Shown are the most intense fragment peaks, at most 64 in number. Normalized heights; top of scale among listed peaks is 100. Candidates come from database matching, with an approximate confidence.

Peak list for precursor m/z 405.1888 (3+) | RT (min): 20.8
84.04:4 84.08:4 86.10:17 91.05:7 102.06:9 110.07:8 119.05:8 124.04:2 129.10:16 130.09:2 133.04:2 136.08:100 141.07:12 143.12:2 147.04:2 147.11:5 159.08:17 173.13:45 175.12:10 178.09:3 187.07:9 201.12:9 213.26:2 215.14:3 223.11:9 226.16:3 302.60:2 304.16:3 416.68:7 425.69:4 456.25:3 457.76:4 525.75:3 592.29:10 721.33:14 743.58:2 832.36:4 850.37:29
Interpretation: YSIEEC(+57.02)KER
Probability: 99%
Modifications: carbamidomethylation on C6
Intensity explained: 71%
Bond coverage: 6 of 8
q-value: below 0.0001
Precursor neutral mass: 1212.545 Da
Order not shown by the fragments: S2-I3, C6-K7
Fragment assignments: immonium Y at 136.08 | int SI-CO at 173.13 | y6 at 850.37 | immonium L/I at 86.10 | y5 at 721.33 | y4 at 592.29 | y1 at 175.12 | immonium E at 102.06 | int SI at 201.12 | a2 at 223.11 | y6-H2O(2+) at 416.68 | immonium K-NH3 at 84.08 | immonium E-H2O at 84.04 | y6-H2O at 832.36 | y6(2+) at 425.69 | y2 at 304.16 | y8(2+) at 525.75 | immonium C(cam) at 133.04

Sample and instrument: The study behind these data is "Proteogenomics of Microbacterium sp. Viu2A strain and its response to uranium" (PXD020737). Organism of origin: Microbacterium sp. The sample: strain: Viu2A. Protease for the digest: trypsin. Run on Q Exactive HF.